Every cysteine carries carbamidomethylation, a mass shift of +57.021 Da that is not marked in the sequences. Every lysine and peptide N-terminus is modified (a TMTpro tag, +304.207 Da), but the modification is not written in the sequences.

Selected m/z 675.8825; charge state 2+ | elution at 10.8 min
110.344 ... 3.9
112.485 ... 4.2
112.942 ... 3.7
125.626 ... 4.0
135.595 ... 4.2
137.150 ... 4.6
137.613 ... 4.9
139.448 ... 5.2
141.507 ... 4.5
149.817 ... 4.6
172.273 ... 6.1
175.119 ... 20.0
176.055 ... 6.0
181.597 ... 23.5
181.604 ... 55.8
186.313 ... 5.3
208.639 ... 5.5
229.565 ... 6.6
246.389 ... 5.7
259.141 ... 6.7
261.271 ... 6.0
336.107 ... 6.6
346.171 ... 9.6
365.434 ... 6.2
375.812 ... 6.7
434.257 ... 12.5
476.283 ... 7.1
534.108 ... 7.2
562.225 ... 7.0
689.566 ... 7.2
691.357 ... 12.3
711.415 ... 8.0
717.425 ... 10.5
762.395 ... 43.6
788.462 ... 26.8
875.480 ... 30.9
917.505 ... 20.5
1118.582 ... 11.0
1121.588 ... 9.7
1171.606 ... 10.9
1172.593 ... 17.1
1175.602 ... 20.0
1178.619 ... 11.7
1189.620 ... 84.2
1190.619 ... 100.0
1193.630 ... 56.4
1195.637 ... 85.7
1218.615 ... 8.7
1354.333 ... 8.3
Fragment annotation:
m/z 175.12: y1
m/z 259.14: y2-NH3
m/z 346.17: y3-NH3
m/z 434.26: b1
m/z 476.28: y4
m/z 691.36: b4
m/z 717.43: y7
m/z 762.40: b5
m/z 788.46: y8
m/z 875.48: b6
m/z 917.51: y9
Top hit: EEAGAIISTR
Assignment confidence: almost certain
PTMs: only the fixed ones | Calculated mass: 1349.7475 Da | Matched intensity: 24% | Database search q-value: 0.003 | Organism: Mus musculus | Order not shown by the fragments: I7-T9

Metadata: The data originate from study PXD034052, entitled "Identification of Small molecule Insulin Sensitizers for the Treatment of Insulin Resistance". Sampled organism(s): Mus musculus. Sample conditions: multiplex: pooled TMTpro-16plex channels of mixed experimental conditions. Protease used: trypsin. MS/MS on Orbitrap Eclipse, fragmentation by HCD.